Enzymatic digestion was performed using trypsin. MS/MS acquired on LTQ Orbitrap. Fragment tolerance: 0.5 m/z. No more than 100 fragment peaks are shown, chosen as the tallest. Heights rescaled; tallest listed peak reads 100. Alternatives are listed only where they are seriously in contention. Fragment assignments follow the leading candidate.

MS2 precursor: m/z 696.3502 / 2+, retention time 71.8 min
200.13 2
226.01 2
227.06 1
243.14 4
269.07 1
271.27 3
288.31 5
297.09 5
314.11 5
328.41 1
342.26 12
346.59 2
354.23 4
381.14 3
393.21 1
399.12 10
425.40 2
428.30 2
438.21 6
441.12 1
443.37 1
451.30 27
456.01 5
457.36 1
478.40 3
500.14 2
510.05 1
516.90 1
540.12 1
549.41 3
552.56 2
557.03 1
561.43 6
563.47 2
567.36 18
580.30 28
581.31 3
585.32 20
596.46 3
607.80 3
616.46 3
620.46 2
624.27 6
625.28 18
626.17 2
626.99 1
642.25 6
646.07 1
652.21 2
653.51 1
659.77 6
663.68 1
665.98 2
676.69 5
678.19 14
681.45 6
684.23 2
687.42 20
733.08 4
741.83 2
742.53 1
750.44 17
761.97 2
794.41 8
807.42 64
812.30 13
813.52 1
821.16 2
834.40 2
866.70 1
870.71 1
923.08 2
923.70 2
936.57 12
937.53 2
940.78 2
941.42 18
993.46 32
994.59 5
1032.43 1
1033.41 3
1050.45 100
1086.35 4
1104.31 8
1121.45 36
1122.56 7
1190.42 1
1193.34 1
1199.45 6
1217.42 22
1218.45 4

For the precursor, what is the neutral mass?
Using (m/z − 1.00728) × 2, the mass is 1390.686 Da.

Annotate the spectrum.
mz,ion
288.31,y2 +IR
451.30,y3 +Y
580.30,y4 +E
750.44,y6 +GI
807.42,y7 +G
936.57,y8 +E
993.46,y9 +G
1050.45,y10 +G
1121.45,y11 +A
561.43,y11^2+
625.28,y13^2+ +GA
342.26,b5
399.12,b6 +G
456.01,b7 +G
585.32,b8 +E
642.25,b9 +G
812.30,b11 +GI
941.42,b12 +E
1217.42,b14 +YI
1033.41,y10-NH3
381.14,b6-H2O
438.21,b7-H2O
567.36,b8-H2O
624.27,b9-H2O
681.45,b10-H2O
794.41,b11-H2O
1086.35,b13-H2O
1199.45,b14-H2O
243.14,a4
314.11,a5
687.42,parent-H2O^2+
581.31,y4 iso1
937.53,y8 iso1
994.59,y9 iso1
1122.56,y11 iso1
1218.45,b14 iso1

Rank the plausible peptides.
  AAGAAGGEGGIEYIR: 99%

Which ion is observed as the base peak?
At m/z 1050.45 the ion is y10, which denotes the last 10 residues (GGEGGIEYIR), charge 1+.

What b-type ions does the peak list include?
b5, b6, b7, b8, b9, b11, b12 and b14.

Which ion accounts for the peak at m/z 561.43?
The m/z 561.43 peak is y11^2+, meaning the last 11 residues (AGGEGGIEYIR), charge 2+.

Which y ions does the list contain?
y2, y3, y4, y6, y7, y8, y9, y10, y11 and y13.